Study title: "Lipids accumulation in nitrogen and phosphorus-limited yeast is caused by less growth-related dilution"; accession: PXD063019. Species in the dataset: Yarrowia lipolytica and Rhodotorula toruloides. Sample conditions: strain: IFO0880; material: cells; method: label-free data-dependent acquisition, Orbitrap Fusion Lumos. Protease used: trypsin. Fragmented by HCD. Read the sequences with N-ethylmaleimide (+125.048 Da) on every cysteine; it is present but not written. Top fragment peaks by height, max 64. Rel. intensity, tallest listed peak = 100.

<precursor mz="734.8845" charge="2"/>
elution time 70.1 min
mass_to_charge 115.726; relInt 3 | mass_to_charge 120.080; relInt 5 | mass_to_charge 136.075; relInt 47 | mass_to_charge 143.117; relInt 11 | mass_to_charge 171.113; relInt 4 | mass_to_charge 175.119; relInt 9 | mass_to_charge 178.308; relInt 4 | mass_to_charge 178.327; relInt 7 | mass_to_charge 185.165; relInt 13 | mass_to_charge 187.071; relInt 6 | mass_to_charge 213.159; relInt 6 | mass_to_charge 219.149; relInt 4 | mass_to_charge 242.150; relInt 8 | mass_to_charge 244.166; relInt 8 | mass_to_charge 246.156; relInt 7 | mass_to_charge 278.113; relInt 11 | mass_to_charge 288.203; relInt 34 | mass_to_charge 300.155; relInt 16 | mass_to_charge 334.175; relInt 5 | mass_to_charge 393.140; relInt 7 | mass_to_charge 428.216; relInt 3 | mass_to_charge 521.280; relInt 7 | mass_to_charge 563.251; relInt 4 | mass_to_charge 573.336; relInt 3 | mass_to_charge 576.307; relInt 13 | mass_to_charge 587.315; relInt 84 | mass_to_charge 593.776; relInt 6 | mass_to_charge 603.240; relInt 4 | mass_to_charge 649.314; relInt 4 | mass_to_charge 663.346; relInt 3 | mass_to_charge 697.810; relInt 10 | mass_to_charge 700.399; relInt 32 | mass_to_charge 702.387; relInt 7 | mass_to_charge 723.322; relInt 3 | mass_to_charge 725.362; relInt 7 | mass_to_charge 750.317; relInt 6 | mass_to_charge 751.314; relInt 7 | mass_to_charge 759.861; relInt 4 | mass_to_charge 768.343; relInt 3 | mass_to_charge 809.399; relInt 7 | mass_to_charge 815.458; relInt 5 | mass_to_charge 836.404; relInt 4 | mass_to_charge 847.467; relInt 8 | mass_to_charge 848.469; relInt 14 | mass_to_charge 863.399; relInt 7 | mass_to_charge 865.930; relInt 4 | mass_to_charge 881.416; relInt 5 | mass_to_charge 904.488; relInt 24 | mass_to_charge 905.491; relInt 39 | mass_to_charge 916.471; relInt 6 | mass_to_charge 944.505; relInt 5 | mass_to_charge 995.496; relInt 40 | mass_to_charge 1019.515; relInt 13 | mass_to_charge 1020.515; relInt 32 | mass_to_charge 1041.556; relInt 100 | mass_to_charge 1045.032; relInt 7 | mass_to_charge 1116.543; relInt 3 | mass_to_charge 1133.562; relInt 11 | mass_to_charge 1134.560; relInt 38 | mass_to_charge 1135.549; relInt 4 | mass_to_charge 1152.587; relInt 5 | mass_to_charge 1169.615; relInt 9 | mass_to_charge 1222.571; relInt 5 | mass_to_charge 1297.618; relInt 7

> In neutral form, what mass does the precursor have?
1467.754 Da, which is the difference m/z − 1.00728 multiplied by 2.

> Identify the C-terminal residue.
Residue: arginine (R).

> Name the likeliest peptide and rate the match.
DAIQPELELVDAR (prob. 99%)

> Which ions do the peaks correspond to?
175.119 y1, 187.071 b2, 246.156 y2, 300.155 b3, 428.216 b4, 521.280 y9++, 573.336 y5, 576.307 y10-H2O++, 815.458 y7, 944.505 y8, 1041.556 y9, 1152.587 y10-NH3, 1169.615 y10